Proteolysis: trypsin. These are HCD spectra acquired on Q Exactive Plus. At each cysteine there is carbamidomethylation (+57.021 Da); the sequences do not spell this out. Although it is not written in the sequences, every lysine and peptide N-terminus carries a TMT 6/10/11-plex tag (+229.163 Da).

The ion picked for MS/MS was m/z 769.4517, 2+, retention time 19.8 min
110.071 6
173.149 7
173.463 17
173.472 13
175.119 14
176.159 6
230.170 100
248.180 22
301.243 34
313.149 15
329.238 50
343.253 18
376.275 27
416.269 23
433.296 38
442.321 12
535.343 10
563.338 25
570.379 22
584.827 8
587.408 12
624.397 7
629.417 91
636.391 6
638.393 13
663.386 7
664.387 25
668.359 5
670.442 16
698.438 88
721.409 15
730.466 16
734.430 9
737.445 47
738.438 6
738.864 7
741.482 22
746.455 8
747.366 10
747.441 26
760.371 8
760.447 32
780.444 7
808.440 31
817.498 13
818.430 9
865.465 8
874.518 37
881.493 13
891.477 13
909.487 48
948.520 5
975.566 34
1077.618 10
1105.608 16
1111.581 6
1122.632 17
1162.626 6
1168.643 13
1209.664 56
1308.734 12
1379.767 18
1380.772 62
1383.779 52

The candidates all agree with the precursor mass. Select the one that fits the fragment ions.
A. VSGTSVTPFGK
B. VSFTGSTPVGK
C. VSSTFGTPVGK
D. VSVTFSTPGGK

Candidate B. Matching b and y ions: 9 for A, 18 for B, 12 for C and 8 for D.

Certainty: secure, 99%
Fragment annotation: y1 at 376.275 | y2 at 433.296 | y4 at 629.417 | y5 at 730.466 | y6 at 817.498 | y7 at 874.518 | y8 at 975.566 | y9 at 1122.632 | y10 at 1209.664 | b1 at 329.238 | b2 at 416.269 | b3 at 563.338 | b4 at 664.387 | b5 at 721.409 | b6 at 808.440 | b7 at 909.487 | b9 at 1105.608 | b10 at 1162.626 | b7-H2O at 891.477 | a1 at 301.243 | a3 at 535.343 | a4 at 636.391 | a6 at 780.444 | a7 at 881.493 | a9 at 1077.618 | parent-H2O++ at 760.447 | whole tag at 230.170